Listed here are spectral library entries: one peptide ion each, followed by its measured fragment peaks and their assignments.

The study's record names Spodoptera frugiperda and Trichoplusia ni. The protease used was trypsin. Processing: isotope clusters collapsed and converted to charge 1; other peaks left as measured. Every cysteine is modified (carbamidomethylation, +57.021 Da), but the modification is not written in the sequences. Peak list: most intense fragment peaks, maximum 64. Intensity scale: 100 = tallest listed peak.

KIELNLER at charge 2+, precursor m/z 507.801
(110.072 37)
(114.092 6)
(120.081 21)
(126.055 10)
(127.087 6)
(129.102 100)
(130.086 18)
(136.076 17)
(141.102 10)
(147.113 22)
(154.050 7)
(155.082 6)
(155.118 15)
(158.092 7) = y1-NH3+
(159.092 4)
(159.113 58)
(169.097 4)
(171.076 6)
(173.129 8)
(175.119 48) = y1+
(177.102 5)
(183.113 26)
(185.165 17)
(187.108 23)
(189.087 15)
(197.165 21)
(200.139 98)
(211.108 7)
(217.081 4)
(224.176 5) = b2-H2O+
(228.134 34)
(233.128 10)
(243.133 5)
(244.166 9)
(268.166 6)
(321.156 7)
(327.203 7)
(339.166 5)
(357.177 5)
(430.230 6)
(470.262 4)
(531.290 9) = y4+
(567.277 8)
(572.247 12)
(594.298 6)
(623.285 60)
(644.372 25) = y5+
(673.343 15)
(687.275 17)
(701.381 5)
(722.346 52)
(753.333 8)
(755.405 6) = y6-H2O+
(773.415 73) = y6+
(786.346 10)
(787.361 25)
(815.426 8)
(845.414 9)
(886.499 46) = y7+
(896.484 6)
(952.485 18)
(1023.523 6)
(1033.504 4)
(1120.576 8)
How sure: very strong, 99%

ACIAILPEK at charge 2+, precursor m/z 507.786
(110.072 8)
(115.087 17)
(120.081 10)
(126.055 3)
(129.102 12) = y1-H2O+
(130.086 8) = y1-NH3+
(133.043 5) = Imm-C(cam)
(136.076 11)
(143.082 3)
(147.113 20) = y1+
(157.133 6) = int. IA-CO
(158.092 2)
(169.133 4)
(175.119 12)
(183.056 3)
(183.113 4)
(183.149 4) = int. LP-CO
(185.128 15) = int. IA
(185.164 2)
(186.125 2)
(187.108 3)
(187.144 2)
(197.128 4)
(198.022 3)
(199.108 7) = int. PE-CO
(199.180 4) = int. IL-CO
(201.123 5)
(204.080 18) = a2+
(211.144 4) = int. LP
(215.048 24)
(215.139 4)
(227.102 18) = int. PE
(227.176 2) = int. IL
(232.075 50) = b2+
(245.113 2)
(246.127 15) = int. CI-CO
(253.191 4)
(254.150 9)
(258.144 6) = y2-H2O+
(263.102 4)
(274.122 3) = int. CI
(276.155 7) = y2+
(298.212 18) = int. IAI
(318.225 4)
(324.189 2)
(337.186 3)
(340.187 2) = int. LPE
(345.158 11) = b3+
(355.198 6) = y3-H2O+
(359.241 2)
(373.208 100) = y3+
(416.196 3) = b4+
(468.282 2) = y4-H2O+
(486.293 19) = y4+
(529.294 2)
(599.377 4) = y5+
(628.380 3)
(670.414 20) = y6+
(694.292 3)
(703.374 5)
(783.497 11) = y7+
(800.407 2)
(802.443 2)
(807.377 4)
How sure: very strong, 99%

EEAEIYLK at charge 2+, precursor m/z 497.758
(110.071 3)
(119.049 3)
(120.081 27)
(129.066 8)
(129.102 40) = y1-H2O+
(130.050 7)
(130.086 44) = y1-NH3+
(136.076 100) = Imm-Y
(139.050 4)
(147.113 79) = y1+
(155.081 8)
(167.081 8)
(173.092 9) = int. EA-CO
(173.128 4)
(174.055 6)
(175.119 5)
(181.061 25)
(195.076 18)
(197.128 3)
(199.071 18)
(201.087 32) = int. EA
(209.056 5)
(213.087 14)
(215.139 3) = int. EI-CO
(217.082 7)
(227.066 20)
(231.097 15) = a2+
(241.082 17) = b2-H2O+
(242.186 4) = y2-H2O+
(243.134 5) = int. EI
(245.077 9)
(247.108 10)
(249.160 13) = int. IY-CO
(260.197 29) = y2+
(277.155 14) = int. IY
(283.145 22)
(292.165 6)
(293.112 11)
(310.176 54)
(311.139 9)
(312.118 12) = b3-H2O+
(314.171 16) = int. AEI
(328.113 3)
(338.098 3)
(356.109 9)
(388.186 3) = int. EIY-H2O
(406.197 5) = int. EIY
(408.141 4)
(423.260 29) = y3+
(441.161 8) = b4-H2O+
(449.241 3)
(455.155 8)
(457.244 25)
(469.288 7)
(473.167 7)
(477.234 6) = int. AEIY
(536.344 20) = y4+
(620.307 11)
(647.375 7) = y5-H2O+
(665.385 11) = y5+
(731.337 7)
(736.423 14) = y6+
(749.350 4)
(781.384 4)
How sure: strong, 90%
Lower-ranked matches: EEAELYLK (very weak, 10%)

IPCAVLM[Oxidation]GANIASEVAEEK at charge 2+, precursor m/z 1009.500
(110.072 13)
(120.081 15)
(126.055 33)
(129.102 32) = y1-H2O+
(130.087 15) = y1-NH3+
(133.043 16) = Imm-C(cam)
(136.076 15)
(138.055 34)
(147.113 28) = y1+
(168.066 12)
(175.119 28)
(183.149 22) = a2+
(186.075 12)
(194.093 23)
(199.181 11)
(204.087 28)
(211.144 21) = b2+
(213.087 11)
(230.096 13) = int. PC-CO
(232.075 11) = int. CA
(238.118 16)
(240.134 13)
(258.090 53) = int. PC
(258.145 27) = y2-H2O+
(276.155 35) = y2+
(300.121 10)
(329.127 100) = int. PCA
(331.144 21) = int. CAV
(348.166 12)
(351.203 12)
(371.174 32) = b3+
(387.187 32) = y3-H2O+
(400.201 27)
(405.198 14) = y3+
(414.216 11) = a4+
(428.196 97) = int. PCAV
(442.213 57) = b4+
(476.235 50) = y4+
(513.285 44) = a5+
(541.280 66) = b5+
(575.305 26) = y5+
(624.322 10)
(654.363 13) = b6+
(688.315 11) = int. PCAVLM[Oxidation]
(704.344 17) = y6+
(791.377 34) = y7+
(802.355 9)
(862.413 37) = y8+
(975.493 10) = y9+
(1043.498 27) = b10+
(1089.537 13) = y10+
(1156.586 48) = b11+
(1160.578 10) = y11+
(1217.602 57) = y12+
(1227.620 10) = b12+
(1300.636 39) = y13-CH4SO+
(1351.730 45)
(1364.636 27) = y13+
(1413.720 36) = y14-CH4SO+
(1477.716 26) = y14+
(1512.797 10) = y15-CH4SO+
(1840.896 10)
(1904.907 12) = y18+
(2017.981 21) = parent+
How sure: very strong, 99%

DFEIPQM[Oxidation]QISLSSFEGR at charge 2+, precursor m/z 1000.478
(110.071 9)
(115.087 7)
(120.081 22) = Imm-F
(129.102 12)
(130.086 6)
(136.076 100)
(147.113 9)
(155.081 24)
(173.128 11)
(175.119 16) = y1+
(197.129 6)
(199.180 7)
(201.087 6)
(201.123 7)
(213.087 7)
(215.139 7)
(226.118 23)
(227.175 8)
(228.134 8)
(232.140 13) = y2+
(235.107 58) = a2+
(240.097 6)
(240.170 6)
(246.091 14)
(263.102 68) = b2+
(268.165 13)
(285.193 6)
(290.114 6)
(293.113 6)
(302.098 6)
(318.108 7)
(336.118 33)
(341.218 37)
(342.126 6)
(364.152 6) = a3+
(373.153 10) = int. PQM[Oxidation]
(392.148 64) = b3+
(396.260 8)
(405.108 6)
(413.168 8)
(458.240 12)
(464.193 8)
(501.212 10) = int. PQM[Oxidation]Q
(559.355 12)
(595.281 7) = y5+
(614.296 6) = int. PQM[Oxidation]QI
(682.310 18) = y6+
(795.400 8) = y7+
(814.440 20)
(878.437 10)
(882.430 36) = y8+
(929.466 15)
(993.463 6)
(995.511 16) = y9+
(1028.534 10)
(1092.543 7)
(1123.581 14) = y10+
(1206.612 16) = y11-CH4SO+
(1218.613 15)
(1270.611 9) = y11+
(1282.615 8)
(1431.719 80) = y13-CH4SO+
(1485.768 41)
(1495.718 34) = y13+
How sure: very strong, 99%